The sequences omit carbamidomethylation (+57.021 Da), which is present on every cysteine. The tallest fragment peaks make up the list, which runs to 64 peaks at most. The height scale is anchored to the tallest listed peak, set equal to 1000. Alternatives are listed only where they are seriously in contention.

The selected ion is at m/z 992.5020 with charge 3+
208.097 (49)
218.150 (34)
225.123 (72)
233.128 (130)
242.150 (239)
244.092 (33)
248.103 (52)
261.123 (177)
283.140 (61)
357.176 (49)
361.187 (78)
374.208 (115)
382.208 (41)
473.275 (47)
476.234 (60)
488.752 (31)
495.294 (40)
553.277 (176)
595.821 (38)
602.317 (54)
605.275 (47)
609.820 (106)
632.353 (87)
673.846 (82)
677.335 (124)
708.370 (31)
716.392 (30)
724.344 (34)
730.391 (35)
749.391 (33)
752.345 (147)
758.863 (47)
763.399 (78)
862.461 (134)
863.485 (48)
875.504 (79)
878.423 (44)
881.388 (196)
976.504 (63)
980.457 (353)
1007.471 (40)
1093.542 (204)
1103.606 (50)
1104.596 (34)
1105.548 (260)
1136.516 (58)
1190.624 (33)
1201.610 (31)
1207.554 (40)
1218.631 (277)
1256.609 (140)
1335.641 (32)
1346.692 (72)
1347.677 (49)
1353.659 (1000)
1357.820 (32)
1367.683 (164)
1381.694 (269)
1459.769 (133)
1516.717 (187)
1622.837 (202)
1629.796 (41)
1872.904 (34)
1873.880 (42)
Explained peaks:
* 218.150 = y2+
* 476.234 = y4+
* 605.275 = y5+
* 752.345 = y6+
* 881.388 = y7+
* 980.457 = y8+
* 1093.542 = y9+
* 1256.609 = y10+
* 1353.659 = y11+
* 677.335 = y11++
* 1516.717 = y12+
* 758.863 = y12++
* 1629.796 = y13+
* 1872.904 = y15+
* 1367.683 = y23++
* 242.150 = b2+
* 1103.606 = b10+
* 1346.692 = b12+
* 673.846 = b12++
* 1459.769 = b13+
* 730.391 = b13++
* 1622.837 = b14+
* 1335.641 = y11-H2O+
* 225.123 = b2-NH3+
* 233.128 = int YP-CO
* 244.092 = int NE
* 261.123 = int YP
* 283.140 = int QPG
* 357.176 = int NEL
* 374.208 = int LYP
* 382.208 = int PGQV
* 473.275 = int PYIV
* 495.294 = int PGQVL
* 602.317 = int PYIVE
* 632.353 = int PGQVLH
* 749.391 = int PYIVEF
First choice: LQPGQVLHMVNELYPYIVEFEEEAK (very high, 99%)
PTMs: none
Elemental formula: C137H207N31O41S
Precursor error: +1.9 ppm
Cleavages seen: 13 of 24
Organism: Homo sapiens

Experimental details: Source species: Homo sapiens. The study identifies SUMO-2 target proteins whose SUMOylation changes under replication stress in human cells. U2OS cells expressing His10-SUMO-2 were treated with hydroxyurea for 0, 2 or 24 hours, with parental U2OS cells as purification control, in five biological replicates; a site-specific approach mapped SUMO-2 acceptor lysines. Recorded for this sample: strain: U2OS; treatment: hydroxyurea; time: 24 h; extract: His10-SUMO-2 conjugate purification (denaturing). Peptides were generated by digestion with trypsin. Method used for fragmentation: HCD.